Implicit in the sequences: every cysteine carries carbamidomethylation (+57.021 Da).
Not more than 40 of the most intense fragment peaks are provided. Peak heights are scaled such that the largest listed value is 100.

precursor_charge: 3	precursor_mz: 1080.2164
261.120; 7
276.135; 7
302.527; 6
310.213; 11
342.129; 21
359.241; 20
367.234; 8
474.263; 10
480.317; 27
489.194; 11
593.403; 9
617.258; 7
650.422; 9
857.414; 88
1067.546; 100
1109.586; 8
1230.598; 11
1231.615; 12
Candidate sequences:
1. LGIPVIGILDTNADPDEFQYPIPGNDDAIR (90%)
Modifications: none
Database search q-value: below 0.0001
From protein: Small ribosomal subunit protein uS2 (rpsB, A0A147EVH8)
Precursor neutral mass: 3237.627 Da
Order not fixed by the main ion series: L1-V5, I8-Q19, P21-I22, P23-D26, A28-R30
Fragment matches:
y10	1067.546
y8	857.414
b5	480.317
int PDE	342.129
y3	359.241
int PDEF	489.194
y11	1230.598
int IPV	310.213
y4	474.263
b7	650.422
b6	593.403
int GIPV	367.234
int PDEFQ	617.258
int FQ	276.135

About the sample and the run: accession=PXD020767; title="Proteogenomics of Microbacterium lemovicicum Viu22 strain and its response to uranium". Taxonomy: Microbacterium sp. LEw-1055. Sample conditions: strain: Viu22. Enzyme used for proteolysis: trypsin. The spectra were recorded on Q Exactive HF.